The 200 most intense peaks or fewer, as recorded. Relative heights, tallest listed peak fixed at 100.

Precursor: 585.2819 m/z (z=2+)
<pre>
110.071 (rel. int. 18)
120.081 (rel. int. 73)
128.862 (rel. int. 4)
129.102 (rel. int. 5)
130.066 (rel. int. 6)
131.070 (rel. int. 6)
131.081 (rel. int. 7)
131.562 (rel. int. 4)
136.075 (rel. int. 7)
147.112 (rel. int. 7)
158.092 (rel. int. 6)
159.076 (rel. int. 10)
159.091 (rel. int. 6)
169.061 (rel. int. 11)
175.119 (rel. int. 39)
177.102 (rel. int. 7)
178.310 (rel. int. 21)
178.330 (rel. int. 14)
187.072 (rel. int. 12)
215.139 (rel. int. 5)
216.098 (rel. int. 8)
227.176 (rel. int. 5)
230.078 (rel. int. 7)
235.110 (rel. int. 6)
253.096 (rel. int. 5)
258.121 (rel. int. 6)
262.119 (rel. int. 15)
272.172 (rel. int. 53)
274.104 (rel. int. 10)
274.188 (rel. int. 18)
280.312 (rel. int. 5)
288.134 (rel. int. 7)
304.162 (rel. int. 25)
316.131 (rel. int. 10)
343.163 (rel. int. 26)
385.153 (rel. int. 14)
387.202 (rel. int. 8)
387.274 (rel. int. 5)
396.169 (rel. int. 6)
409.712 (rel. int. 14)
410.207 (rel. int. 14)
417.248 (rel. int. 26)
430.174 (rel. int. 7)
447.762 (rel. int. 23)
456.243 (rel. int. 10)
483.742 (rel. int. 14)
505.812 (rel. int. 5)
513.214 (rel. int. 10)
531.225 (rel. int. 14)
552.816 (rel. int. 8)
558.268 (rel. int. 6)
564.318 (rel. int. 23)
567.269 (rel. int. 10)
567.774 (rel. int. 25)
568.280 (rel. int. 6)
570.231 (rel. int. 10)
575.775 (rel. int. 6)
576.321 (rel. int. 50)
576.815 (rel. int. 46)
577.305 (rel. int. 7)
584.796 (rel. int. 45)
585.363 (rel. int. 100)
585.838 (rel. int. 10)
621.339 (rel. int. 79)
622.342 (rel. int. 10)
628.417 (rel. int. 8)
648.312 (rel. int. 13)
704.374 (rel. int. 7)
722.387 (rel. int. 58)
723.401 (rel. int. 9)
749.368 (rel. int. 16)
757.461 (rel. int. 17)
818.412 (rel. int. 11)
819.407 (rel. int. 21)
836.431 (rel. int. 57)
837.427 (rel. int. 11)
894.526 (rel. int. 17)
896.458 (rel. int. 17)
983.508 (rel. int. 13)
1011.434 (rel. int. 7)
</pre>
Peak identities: y1 (175.119) | y2 (304.162) | y3 (417.248) | y4 (564.318) | y5 (621.339) | y6 (722.387) | y7 (836.431) | y8 (983.508) | b2 (187.072) | y1-NH3 (158.092) | y6-H2O (704.374) | y7-NH3 (819.407) | y7-H2O^2 (409.712) | y7-NH3^2 (410.207) | y8-NH3^2 (483.742) | b2-H2O (169.061) | b3-H2O (316.131) | b4-H2O (430.174) | b5-H2O (531.225) | a2 (159.076) | internal NT (216.098) | internal FN (262.119) | immonium F (120.081) | y5 iso1 (622.342)
Peptide candidates: {"EGFNTGFIER": "confident"}
Mods: none; Molecular formula: C52H76N14O17; Monoisotopic mass: 1168.5513 Da; Mass error: -1.7 ppm; Bond coverage: 8 of 9; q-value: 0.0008; Measured neutral mass: 1168.549 Da; Residues whose order the peaks leave open: E1-G2

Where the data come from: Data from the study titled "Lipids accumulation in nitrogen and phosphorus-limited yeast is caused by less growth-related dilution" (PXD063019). The study covers Yarrowia lipolytica and Rhodotorula toruloides. Recorded for this sample: strain: IFO0880; material: cells; method: label-free data-dependent acquisition, Orbitrap Fusion Lumos. Enzymatic digestion was performed using trypsin. The technique used to fragment the peptides was HCD.